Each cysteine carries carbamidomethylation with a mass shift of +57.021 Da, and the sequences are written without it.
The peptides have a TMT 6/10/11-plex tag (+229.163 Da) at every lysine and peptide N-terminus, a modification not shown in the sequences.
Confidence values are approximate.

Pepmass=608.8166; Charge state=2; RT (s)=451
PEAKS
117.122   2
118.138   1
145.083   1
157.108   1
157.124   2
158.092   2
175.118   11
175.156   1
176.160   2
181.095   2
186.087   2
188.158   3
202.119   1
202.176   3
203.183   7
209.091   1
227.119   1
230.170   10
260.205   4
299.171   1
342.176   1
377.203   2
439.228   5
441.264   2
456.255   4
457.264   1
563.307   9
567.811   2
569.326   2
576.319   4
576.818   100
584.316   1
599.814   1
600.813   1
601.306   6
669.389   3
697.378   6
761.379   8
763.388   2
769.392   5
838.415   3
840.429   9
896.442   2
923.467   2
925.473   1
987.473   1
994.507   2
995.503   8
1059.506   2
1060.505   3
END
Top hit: M(ox)AGAGQPSPR
Confidence: very strong
Mods: oxidation on M1
Molecular formula: C47[13C]4H86N15[15N]O16S
Precursor error: -3.8 ppm
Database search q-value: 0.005
Precursor neutral mass: 1215.619 Da
Peptide ends: one end was not made by the enzyme
Residues the ladder does not order: G3-G5, P7-P9
Peak labels: y1-H2O (157.108), y1-NH3 (158.092), y1 (175.118), tag ion (230.170), y3-NH3 (342.176), b1 (377.203), y4-NH3 (439.228), b3-CH4SO (441.264), y4 (456.255), b5-CH4SO (569.326), parent-CH4SO++ (576.818), y5 (584.316), parent-H2O++ (599.814), b6-CH4SO (697.378), b6 (761.379), y8 (769.392), y9 (840.429)

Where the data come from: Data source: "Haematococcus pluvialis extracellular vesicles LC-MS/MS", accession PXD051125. The study profiles the proteins of extracellular vesicles isolated from the culture medium of the microalga Haematococcus pluvialis at three growth stages (green vegetative motile, green nonmotile, red nonmotile cyst), grown under high light and sodium acetate stress. Two biological replicates per stage were TMT-labelled, pooled, and fractionated by HPLC before LC-MS/MS. Sample conditions: organism: Haematococcus pluvialis; material: extracellular vesicles from culture medium; treatment: high light (350 µmol/m2/s) and sodium acetate (45 mM) stress; extract: exosome protein extraction kit, tryptic peptides; method: TMT labelling, HPLC fractionation, LC-MS/MS. Protein cleavage by trypsin.